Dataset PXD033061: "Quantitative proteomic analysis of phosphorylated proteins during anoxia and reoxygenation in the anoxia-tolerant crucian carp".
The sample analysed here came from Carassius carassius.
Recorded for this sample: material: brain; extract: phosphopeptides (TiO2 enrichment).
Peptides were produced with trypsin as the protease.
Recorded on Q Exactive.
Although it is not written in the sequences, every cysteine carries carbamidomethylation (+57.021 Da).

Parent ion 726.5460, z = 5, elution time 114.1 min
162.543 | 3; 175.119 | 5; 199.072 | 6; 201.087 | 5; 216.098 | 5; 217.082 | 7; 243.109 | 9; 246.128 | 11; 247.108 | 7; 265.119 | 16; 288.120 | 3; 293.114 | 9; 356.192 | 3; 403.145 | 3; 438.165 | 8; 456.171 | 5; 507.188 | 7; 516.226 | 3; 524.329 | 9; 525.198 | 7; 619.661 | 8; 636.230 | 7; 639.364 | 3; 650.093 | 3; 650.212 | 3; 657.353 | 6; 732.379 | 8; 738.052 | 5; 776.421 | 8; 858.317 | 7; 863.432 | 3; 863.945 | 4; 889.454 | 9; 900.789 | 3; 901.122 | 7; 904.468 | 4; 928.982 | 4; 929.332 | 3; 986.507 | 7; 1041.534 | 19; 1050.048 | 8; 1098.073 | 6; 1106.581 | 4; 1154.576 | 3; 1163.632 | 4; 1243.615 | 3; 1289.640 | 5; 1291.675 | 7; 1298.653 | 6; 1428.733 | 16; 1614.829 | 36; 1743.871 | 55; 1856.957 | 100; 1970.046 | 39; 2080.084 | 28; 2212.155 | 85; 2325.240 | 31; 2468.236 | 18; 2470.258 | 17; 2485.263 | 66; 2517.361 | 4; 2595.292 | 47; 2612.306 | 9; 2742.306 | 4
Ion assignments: {"1856.957": "y15", "2212.155": "y18", "2485.263": "y20", "1743.871": "y14", "2595.292": "y21-H2O", "1970.046": "y16", "1614.829": "y13", "2325.240": "y19", "2080.084": "y17-H2O", "1041.534": "y8", "2468.236": "y20-NH3", "265.119": "a2", "1428.733": "y11", "524.329": "y4", "243.109": "internal NQ", "293.114": "b2", "776.421": "y6", "619.661": "y15+++", "438.165": "b3-H2O", "901.122": "y22+++ iso1", "525.198": "b4-H2O", "858.317": "b7", "217.082": "internal SE", "1291.675": "y10", "1098.073": "y18-NH3++", "657.353": "y16+++", "1298.653": "y21-NH3++", "199.072": "internal SE-H2O", "175.119": "y1", "456.171": "b3", "216.098": "internal SQ", "201.087": "internal EA", "738.052": "y18+++", "928.982": "y15++", "1106.581": "y18++", "904.468": "y7", "403.145": "internal SEAD", "356.192": "internal INQ", "900.789": "y22+++", "863.432": "y14-H2O++", "288.120": "internal SEA", "639.364": "y5", "516.226": "internal QCIN"}
Proposed sequence: EYYSEADASQCINQILESVHHIHQHDIVHR [medium]
Precursor neutral mass: 3627.694 Da